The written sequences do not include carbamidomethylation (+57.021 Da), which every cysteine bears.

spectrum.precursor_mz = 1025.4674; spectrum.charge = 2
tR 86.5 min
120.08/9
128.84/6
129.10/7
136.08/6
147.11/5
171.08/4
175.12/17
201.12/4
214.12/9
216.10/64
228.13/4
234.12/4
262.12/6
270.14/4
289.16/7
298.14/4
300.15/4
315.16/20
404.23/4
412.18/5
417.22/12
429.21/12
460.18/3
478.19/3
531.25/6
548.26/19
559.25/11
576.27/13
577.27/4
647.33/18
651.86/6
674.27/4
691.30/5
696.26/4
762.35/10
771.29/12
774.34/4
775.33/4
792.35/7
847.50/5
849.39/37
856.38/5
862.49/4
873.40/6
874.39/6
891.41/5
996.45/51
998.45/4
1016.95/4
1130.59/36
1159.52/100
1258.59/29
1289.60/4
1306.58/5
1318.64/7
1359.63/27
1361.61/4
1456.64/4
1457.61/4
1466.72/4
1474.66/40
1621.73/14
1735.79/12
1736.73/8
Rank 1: TNVNFDTVYFSDVMQNR, high
Elemental formula: C89H132N24O30S | Monoisotopic mass: 2048.9262 Da | Explained intensity: 79% | Bond coverage: 15 of 16 | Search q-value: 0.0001 | Precursor neutral mass: 2048.920 Da
Fragment assignments: 1159.52 = y9; 216.10 = b2; 996.45 = y8; 1474.66 = y12; 849.39 = y7; 1258.59 = y10; 1359.63 = y11; 315.16 = b3; 548.26 = y4; 647.33 = y5; 175.12 = y1; 1621.73 = y13; 576.27 = b5; 417.22 = y3; 1735.79 = y14; 429.21 = b4; 559.25 = b5-NH3; 762.35 = y6; 120.08 = F immonium; 214.12 = internal NV; 792.35 = b7; 289.16 = y2; 874.39 = b8-NH3; 262.12 = internal NF; 873.40 = b8-H2O; 136.08 = Y immonium; 891.41 = b8; 412.18 = b4-NH3; 691.30 = b6; 234.12 = internal NF-CO; 774.34 = b7-H2O; 674.27 = b6-NH3; 1016.95 = prec-NH3²⁺; 298.14 = b3-NH3; 1456.64 = y12-H2O; 201.12 = internal TV; 775.33 = b7-NH3; 478.19 = internal NFDT

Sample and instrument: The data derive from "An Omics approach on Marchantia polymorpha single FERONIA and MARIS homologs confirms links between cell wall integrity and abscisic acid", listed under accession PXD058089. Sample organism: Marchantia polymorpha. Recorded for this sample: run type: fraction series; material: thallus with rhizoids; pooled conditions: Tak-1, Tak-2, Mpfer-1, Mpmri-1; extract: strong cation exchange fractionation; fraction: SCX fraction 5. Proteins were subjected to digestion with trypsin. Instrument: Q Exactive Plus, HCD.